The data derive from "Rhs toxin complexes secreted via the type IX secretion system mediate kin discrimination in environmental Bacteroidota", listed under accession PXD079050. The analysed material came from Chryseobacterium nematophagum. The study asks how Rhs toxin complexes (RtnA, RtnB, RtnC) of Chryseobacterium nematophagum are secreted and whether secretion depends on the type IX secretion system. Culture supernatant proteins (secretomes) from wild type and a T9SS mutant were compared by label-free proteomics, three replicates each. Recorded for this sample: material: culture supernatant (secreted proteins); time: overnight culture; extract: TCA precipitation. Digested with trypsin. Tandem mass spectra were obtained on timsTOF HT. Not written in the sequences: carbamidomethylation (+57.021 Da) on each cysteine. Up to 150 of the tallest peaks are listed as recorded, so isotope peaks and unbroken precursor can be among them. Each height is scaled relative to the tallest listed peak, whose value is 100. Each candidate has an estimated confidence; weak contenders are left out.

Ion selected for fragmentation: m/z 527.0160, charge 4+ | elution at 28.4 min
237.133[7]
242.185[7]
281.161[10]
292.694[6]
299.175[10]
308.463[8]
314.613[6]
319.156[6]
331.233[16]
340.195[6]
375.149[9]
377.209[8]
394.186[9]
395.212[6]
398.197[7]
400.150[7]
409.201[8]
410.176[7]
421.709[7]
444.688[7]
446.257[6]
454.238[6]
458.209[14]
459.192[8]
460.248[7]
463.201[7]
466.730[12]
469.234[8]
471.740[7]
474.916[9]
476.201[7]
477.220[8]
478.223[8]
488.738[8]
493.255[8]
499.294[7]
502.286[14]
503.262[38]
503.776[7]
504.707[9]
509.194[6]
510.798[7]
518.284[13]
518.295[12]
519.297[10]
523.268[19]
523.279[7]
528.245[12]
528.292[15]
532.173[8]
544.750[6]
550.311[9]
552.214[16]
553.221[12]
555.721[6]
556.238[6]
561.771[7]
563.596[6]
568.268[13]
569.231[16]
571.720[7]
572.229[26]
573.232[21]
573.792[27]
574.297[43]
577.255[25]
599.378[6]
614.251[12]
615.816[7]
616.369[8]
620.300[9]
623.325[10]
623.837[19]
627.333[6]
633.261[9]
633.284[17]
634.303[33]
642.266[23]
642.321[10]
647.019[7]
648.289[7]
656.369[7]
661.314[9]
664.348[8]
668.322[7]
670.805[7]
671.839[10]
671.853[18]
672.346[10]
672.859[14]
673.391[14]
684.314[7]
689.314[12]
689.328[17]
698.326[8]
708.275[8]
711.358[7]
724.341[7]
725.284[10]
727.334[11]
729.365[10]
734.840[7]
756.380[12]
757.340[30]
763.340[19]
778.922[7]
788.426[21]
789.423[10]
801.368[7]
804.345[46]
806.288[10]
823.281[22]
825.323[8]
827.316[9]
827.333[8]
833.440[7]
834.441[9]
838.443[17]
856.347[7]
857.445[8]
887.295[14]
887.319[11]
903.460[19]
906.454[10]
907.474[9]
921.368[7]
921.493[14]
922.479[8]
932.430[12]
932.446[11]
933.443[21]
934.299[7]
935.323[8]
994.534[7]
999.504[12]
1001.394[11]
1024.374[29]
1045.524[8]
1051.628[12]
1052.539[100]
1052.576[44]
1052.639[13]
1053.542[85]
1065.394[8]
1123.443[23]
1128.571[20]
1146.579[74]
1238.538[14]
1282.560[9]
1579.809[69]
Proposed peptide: GGKPYMEPVTLKDDNGEVR
Conf.: high
Precursor error: +4.3 ppm; Bonds covered: 14 of 18; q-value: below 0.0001; Species: Chryseobacterium nematophagum
Assignments: y(4) (460.248); y(5) (574.297); y(6) (689.328); y(7) (804.345); y(8) (932.446); y(8)^2+ (466.730); y(9) (1045.524); y(9)^2+ (523.268); y(10) (1146.579); y(10)^2+ (573.792); y(11)^2+ (623.325); y(12)^2+ (671.853); y(17)^3+ (664.348); b(4) (340.195); b(5) (503.262); b(6) (634.303); b(7) (763.340); b(16)^3+ (568.268); y(8)-NH3^2+ (458.209); y(10)-H2O (1128.571)